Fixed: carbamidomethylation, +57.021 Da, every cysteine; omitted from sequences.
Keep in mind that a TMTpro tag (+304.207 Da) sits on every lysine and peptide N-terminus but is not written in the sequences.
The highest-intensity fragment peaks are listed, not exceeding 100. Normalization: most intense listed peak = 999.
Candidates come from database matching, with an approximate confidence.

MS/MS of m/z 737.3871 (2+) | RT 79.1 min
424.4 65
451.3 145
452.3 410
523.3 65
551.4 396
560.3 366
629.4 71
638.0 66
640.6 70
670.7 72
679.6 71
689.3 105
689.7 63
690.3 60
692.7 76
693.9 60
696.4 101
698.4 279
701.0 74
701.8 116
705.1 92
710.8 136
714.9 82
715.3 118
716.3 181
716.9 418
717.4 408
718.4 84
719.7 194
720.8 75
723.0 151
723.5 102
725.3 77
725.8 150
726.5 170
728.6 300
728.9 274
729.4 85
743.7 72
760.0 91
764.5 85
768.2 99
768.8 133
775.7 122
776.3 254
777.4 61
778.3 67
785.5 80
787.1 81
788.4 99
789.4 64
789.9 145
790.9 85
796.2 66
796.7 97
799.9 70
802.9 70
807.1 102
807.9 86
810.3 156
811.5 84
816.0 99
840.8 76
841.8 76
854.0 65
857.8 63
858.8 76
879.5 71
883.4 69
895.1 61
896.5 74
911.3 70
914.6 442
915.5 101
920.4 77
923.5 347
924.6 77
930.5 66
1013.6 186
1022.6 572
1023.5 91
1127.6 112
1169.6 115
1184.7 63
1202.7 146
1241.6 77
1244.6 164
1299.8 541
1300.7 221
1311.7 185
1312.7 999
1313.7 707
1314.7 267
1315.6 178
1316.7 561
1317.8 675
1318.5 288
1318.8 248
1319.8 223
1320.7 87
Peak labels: a1 (424.4), b1 (452.3), a2 (523.3), b2 (551.4), y5 (560.3), y6 (689.3), b3 (698.4), precursor-H2O^2+ (728.6), y7 (776.3), y7 13C (777.4), b4 (785.5), b5-H2O (896.5), b5 (914.6), b5 13C (915.5), y8 (923.5), y8 13C (924.6), b6 (1013.6), y9 (1022.6), y9 13C (1023.5), b7 (1127.6), b8 (1184.7), b9 (1299.8), b9 13C (1300.7)
Rank 1: FVFSEVNGDR, probability 99%
Modifications: only the fixed ones | Error: +0.8 ppm | Matched intensity: 31% | Backbone bonds with an ion: 9 of 9 | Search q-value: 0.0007 | Precursor neutral mass: 1472.760 Da | Order taken from the database: none

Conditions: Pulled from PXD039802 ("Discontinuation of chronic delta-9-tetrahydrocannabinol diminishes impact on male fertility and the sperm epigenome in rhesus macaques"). The analysed material came from Macaca mulatta. The sample: run type: fraction series; material: seminal fluid; mixed conditions: pre-THC, moderate THC, heavy THC and post-discontinuation samples plus pooled reference. The digest was prepared with trypsin. The peptides were measured on Orbitrap Fusion. Fragment masses are of low resolution, good to about 0.5 m/z.